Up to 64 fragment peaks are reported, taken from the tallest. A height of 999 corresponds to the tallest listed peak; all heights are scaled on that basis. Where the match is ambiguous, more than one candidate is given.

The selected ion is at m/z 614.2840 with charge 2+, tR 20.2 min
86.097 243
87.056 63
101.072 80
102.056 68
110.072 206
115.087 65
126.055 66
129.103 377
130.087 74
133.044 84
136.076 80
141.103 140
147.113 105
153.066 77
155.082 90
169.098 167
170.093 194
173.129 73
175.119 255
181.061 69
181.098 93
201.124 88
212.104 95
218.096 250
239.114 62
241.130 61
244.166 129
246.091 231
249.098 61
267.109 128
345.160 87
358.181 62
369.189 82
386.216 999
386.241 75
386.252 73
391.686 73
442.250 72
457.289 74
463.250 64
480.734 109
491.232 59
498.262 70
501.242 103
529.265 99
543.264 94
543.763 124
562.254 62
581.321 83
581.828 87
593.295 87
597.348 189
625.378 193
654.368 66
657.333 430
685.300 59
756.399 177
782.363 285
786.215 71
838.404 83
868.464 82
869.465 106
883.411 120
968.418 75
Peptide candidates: {"NMVTPGHSC(cam)PK": "very high, 99%"}
Modified residues: carbamidomethylation on C9 | Chemical formula: C50H82N16O16S2 | Calculated mass: 1226.5536 Da | Precursor mass error: -0.1 ppm | Bonds covered: 7 of 10 | Organism: Sparus aurata | Measured neutral mass: 1226.553 Da | Termini: one end was not made by the enzyme | Residues the ladder does not order: N1-M2, G6-H7, S8-C9
Ions assigned:
- a1, 87.056
- imm(H), 110.072
- y1-H2O, 129.103
- y1-NH3, 130.087
- imm(C(cam)), 133.044
- y1, 147.113
- a2, 218.096
- y2, 244.166
- b2, 246.091
- b3, 345.160
- y7(2+), 391.686
- y4, 491.232
- b5, 543.264
- y7, 782.363
- y8, 883.411

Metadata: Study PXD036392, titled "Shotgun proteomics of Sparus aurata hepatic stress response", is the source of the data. The sample was obtained from Sparus aurata. Recorded for this sample: material: liver; trial: net handling; time: 45 days. Digested with trypsin. Acquisition instrument: Q Exactive.